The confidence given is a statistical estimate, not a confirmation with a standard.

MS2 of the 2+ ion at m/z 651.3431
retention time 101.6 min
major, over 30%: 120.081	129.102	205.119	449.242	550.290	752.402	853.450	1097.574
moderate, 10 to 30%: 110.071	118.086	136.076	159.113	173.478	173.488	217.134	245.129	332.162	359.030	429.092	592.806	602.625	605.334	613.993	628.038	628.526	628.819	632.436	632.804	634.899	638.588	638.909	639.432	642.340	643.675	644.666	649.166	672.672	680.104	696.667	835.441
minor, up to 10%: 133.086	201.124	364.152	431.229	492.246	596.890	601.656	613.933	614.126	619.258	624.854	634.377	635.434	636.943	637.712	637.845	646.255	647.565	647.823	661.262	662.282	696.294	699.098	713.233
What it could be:
- KTFDLFTPFSV, probability 0.99
Calculated mass: 1300.6703 Da; Precursor mass error: +1.0 ppm; Protein's organism: Homo sapiens; Measured neutral mass: 1300.672 Da; Order taken from the database: K1-D4, P8-F9
Peak identities:
y1+ 118.086
imm F 120.081
y2+ 205.119
PF-CO internal 217.134
PF internal 245.129
PFS internal 332.162
TFD internal 364.152
y4-H2O+ 431.229
y4+ 449.242
b4+ 492.246
y5+ 550.290
b10++ 592.806
b5+ 605.334
precursor-H2O++ 642.340
b6+ 752.402
b7-H2O+ 835.441
b7+ 853.450
b9+ 1097.574

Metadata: The sample was sourced from Homo sapiens. The analysis was done without digesting the sample with a protease. Which instrument and fragmentation? Orbitrap Fusion and HCD.